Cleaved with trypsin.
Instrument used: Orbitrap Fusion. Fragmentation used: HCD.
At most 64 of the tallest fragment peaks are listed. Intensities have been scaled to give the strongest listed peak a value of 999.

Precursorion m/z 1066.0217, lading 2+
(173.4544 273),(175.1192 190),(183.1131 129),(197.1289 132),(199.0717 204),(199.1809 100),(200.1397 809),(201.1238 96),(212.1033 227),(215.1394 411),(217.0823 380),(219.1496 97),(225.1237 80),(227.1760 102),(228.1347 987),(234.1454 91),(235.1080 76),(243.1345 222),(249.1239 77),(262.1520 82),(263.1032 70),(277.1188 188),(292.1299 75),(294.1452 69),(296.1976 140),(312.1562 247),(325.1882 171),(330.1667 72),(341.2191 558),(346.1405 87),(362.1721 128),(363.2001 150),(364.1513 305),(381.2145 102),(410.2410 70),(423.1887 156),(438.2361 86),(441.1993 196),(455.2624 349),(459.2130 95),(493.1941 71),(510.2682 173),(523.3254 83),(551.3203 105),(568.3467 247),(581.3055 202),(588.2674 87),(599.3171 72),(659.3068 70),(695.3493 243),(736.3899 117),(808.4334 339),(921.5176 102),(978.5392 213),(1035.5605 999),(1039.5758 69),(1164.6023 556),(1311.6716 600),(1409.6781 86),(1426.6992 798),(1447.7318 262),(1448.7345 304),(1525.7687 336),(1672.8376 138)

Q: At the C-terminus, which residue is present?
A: Arginine (R)

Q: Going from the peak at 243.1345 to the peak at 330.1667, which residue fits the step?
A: The match is serine (S): gap 87.0322, residue mass 87.0320.

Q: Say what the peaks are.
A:
175.12  y1
183.11  internal IS-H2O
199.07  internal SE-H2O
199.18  internal IL-CO
200.14  internal LN-CO
201.12  internal IS
215.14  a2
217.08  internal SE
225.12  b2-H2O
227.18  internal IL
228.13  internal LN
235.11  internal DF-CO
243.13  b2
249.12  internal FT
262.15  y2
263.10  internal DF
277.12  internal EF
312.16  b3-H2O
330.17  b3
341.22  internal ILN
346.14  internal SEF-H2O
362.17  internal FVD
363.20  y3
364.15  internal SEF
441.20  b4-H2O
459.21  b4
510.27  y4
581.31  y5
588.27  b5-H2O
695.35  y6
808.43  y7
921.52  y8
978.54  y9
1035.56  y10
1164.60  y11
1311.67  y12
1409.68  y13-NH3
1426.70  y13
1525.77  y14
1672.84  y15

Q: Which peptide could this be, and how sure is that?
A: EISEFVDFEGGILNAFTSR, secure

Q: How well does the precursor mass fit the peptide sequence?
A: Theoretical m/z = 1066.0208, thus error = +0.9 ppm.

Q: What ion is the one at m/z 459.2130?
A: The annotation at m/z 459.2130 is b4, which stands for the first 4 residues (EISE), charge 1+.

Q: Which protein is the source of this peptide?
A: Peptidase M16 inactive domain protein (HMPREF0397_0164, D5RAC9), residues 65 to 83.

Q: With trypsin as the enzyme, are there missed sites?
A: No site was missed.